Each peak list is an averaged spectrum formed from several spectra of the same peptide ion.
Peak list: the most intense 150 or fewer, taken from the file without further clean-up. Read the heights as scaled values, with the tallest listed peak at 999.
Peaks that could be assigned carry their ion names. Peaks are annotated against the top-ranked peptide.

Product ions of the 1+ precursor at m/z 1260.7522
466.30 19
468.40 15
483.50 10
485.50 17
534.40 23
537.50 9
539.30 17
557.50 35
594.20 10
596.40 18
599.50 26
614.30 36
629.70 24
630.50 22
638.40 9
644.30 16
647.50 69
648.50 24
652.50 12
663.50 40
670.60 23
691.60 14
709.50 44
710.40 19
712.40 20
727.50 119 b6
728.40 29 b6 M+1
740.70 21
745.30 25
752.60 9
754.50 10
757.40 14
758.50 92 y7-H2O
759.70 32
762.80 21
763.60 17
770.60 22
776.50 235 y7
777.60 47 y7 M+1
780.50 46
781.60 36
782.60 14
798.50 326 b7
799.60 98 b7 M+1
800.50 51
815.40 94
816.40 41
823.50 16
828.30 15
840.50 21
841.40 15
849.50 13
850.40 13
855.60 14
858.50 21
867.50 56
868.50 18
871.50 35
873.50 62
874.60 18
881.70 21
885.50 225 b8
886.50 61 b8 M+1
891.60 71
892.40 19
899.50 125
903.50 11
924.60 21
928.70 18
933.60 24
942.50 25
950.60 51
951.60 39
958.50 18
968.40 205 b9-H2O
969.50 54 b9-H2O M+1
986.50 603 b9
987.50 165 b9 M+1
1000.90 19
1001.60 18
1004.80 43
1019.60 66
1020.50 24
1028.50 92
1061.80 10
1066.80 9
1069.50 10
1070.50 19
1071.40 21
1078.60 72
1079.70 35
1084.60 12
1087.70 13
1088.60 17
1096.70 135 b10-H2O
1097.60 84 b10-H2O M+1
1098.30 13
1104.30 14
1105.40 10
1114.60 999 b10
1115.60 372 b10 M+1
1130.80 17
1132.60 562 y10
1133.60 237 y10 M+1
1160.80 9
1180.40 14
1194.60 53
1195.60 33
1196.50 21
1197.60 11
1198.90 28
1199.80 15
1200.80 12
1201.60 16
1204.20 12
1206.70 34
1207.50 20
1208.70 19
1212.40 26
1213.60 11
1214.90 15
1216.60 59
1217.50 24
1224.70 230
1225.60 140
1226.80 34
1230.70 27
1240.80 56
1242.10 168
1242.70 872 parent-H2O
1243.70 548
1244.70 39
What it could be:
1) KLKDELASTKK (prob. 99%)
Order not fixed by the main ion series: L2-D4, E5-L6

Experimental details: In terms of species, the sample is from Rattus norvegicus. The experiment used CID for fragmentation. Expect fragment mass errors of up to 0.5 m/z.